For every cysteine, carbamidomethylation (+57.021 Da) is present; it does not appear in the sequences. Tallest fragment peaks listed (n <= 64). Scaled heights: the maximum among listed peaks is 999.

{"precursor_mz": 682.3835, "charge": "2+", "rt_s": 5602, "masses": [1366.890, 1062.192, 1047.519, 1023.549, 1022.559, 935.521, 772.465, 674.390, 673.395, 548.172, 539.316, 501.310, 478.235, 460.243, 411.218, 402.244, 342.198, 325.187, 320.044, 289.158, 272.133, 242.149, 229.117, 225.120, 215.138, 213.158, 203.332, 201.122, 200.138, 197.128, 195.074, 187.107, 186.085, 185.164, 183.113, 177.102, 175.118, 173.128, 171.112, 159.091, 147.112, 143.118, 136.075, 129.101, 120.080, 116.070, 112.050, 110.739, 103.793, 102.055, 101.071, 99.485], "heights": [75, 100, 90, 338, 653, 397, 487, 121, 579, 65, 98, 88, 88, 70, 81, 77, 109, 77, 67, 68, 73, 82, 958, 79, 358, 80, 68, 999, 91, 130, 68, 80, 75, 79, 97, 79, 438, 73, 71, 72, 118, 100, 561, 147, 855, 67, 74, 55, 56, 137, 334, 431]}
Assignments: {"imm Y": 136.075, "internal-AV-CO": 143.118, "internal-AV": 171.112, "y1": 175.118, "internal-VL-CO": 185.164, "a2": 201.122, "internal-VL": 213.158, "b2": 229.117, "y2-NH3": 272.133, "y2": 289.158, "b3": 342.198, "y3": 402.244, "b4-H2O": 411.218, "y4": 501.310, "y6": 673.395, "y7": 772.465, "y8": 935.521, "y9": 1022.559}
Call: DLLSYVTAVLNR
Certainty: 99%
Other contenders: none found
Mods: none
Molecular formula: C61H102N16O19
Theoretical neutral mass: 1362.7507 Da
Bonds covered: 9 of 11
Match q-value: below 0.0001
From protein: beta-N-acetylhexosaminidase (PHATRDRAFT_49563, B7GB18)
Organism: Phaeodactylum tricornutum

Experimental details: Species: Phaeodactylum tricornutum. For digestion, trypsin was used. Spectra from Q Exactive Plus.